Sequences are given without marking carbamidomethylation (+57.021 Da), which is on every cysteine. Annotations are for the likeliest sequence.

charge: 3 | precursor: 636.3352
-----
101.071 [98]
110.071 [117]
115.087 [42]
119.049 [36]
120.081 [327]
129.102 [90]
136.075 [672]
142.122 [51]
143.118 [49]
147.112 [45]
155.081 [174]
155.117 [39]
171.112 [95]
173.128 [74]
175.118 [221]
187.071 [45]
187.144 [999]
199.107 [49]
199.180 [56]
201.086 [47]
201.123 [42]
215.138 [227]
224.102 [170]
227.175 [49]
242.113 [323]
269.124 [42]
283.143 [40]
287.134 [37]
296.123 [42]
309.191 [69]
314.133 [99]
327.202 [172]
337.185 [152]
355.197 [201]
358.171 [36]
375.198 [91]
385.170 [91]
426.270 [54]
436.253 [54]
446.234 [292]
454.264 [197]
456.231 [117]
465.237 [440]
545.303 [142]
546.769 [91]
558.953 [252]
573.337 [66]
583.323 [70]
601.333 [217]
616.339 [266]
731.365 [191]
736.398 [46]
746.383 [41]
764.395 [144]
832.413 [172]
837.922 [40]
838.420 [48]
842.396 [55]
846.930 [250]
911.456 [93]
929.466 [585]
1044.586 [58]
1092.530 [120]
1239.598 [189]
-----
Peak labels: y1 +R (175.118); y3 +AE (375.198); y4 +A (446.234); y5 +V (545.303); y6 +A (616.339); y7 +D (731.365); y8 +T (832.413); y9 +P (929.466); y9 2+ (465.237); y10 +Y (1092.530); y10 2+ (546.769); y11 +F (1239.598); y16 2+ (846.930); b2 +TI (215.138); y2-NH3 (287.134); y3-NH3 (358.171); y9-H2O (911.456); y9-H2O 2+ (456.231); y16-H2O 2+ (837.922); y16-NH3 2+ (838.420); a2 (187.144); int AV-CO (143.118); int PG (155.081); int AV (171.112); int SI-CO (173.128); int DA (187.071); int PT (199.107); int AE (201.086); int SI (201.123); int PGS-H2O (224.102); int PGS (242.113); int PTD-H2O (296.123); int PTD (314.133); int IPGS (355.197); int PTDA (385.170); int PGSIV (454.264); int PGSIVF (601.333); immonium F (120.081); immonium Y (136.075)
Matches:
* TIPGSIVFYPTDAVAAER (prob. 99%)
Modified residues: none
Calculated mass: 1905.9836 Da
Intensity explained: 80%
Backbone bonds with an ion: 11 of 17
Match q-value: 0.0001
Protein: Transketolase (bma-tkt-1, A0A0K0IYT1)
Protein positions: 437-454
Species: Brugia malayi
Measured neutral mass: 1905.984 Da

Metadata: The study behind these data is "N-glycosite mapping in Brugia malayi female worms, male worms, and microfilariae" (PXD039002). organism=Brugia malayi. Recorded for this sample: material: whole worms; time: adult male; treatment: PNGase F deglycosylation in 18O water; extract: total tryptic peptides (no enrichment). Cleaved with trypsin. Acquisition instrument: Q Exactive.